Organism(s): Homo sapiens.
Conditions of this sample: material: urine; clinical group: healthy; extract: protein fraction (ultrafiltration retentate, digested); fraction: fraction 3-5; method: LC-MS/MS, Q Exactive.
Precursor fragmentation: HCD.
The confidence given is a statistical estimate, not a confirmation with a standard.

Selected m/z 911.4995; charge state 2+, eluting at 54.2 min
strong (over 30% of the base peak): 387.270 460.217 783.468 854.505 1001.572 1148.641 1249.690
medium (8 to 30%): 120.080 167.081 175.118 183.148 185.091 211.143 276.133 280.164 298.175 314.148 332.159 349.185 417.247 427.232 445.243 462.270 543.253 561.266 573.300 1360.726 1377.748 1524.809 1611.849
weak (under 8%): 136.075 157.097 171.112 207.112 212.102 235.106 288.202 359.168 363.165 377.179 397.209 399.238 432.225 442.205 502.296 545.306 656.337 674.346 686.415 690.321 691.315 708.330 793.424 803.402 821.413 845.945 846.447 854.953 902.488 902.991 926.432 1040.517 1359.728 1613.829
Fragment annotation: 120.080 F immonium | 157.097 PS-CO internal | 167.081 PS-H2O internal | 175.118 y1 | 183.148 a2 | 185.091 PS internal | 207.112 SF-CO internal | 211.143 b2 | 235.106 SF internal | 276.133 FQ internal | 280.164 b3-H2O | 288.202 y2 | 298.175 b3 | 314.148 PSF-H2O internal | 332.159 PSF internal | 359.168 FQT-H2O internal | 363.165 SFQ internal | 377.179 FQT internal | 387.270 y3 | 397.209 PALD internal | 417.247 a4 | 427.232 b4-H2O | 445.243 b4 | 460.217 PSFQ internal | 502.296 y4 | 545.306 a5 | 561.266 PSFQT internal | 573.300 b5 | 656.337 b6-H2O | 674.346 b6 | 686.415 y6 | 708.330 PSFQTF internal | 783.468 y7 | 793.424 a7 | 803.402 b7-H2O | 821.413 b7 | 845.945 y15-H2O 2+ | 846.447 y15-NH3 2+ | 854.505 y8 | 854.953 y15 2+ | 902.488 p-H2O 2+ | 902.991 p-H2O 2+ isotope | 1001.572 y9 | 1148.641 y10 | 1249.690 y11 | 1359.728 y12-H2O | 1360.726 y12-NH3 | 1377.748 y12 | 1524.809 y13 | 1611.849 y14
Peptide candidates:
#1 LPSFQTFFAPALDVIR (prob. 0.99)
Theoretical neutral mass: 1820.9825 Da
Mass error: +1.1 ppm
Explained intensity: 91%
Cleavages seen: 14 of 15
From protein: Endothelial cell-selective adhesion molecule (ESAM, Q96AP7)
Taxon: Homo sapiens
Observed mass: 1820.984 Da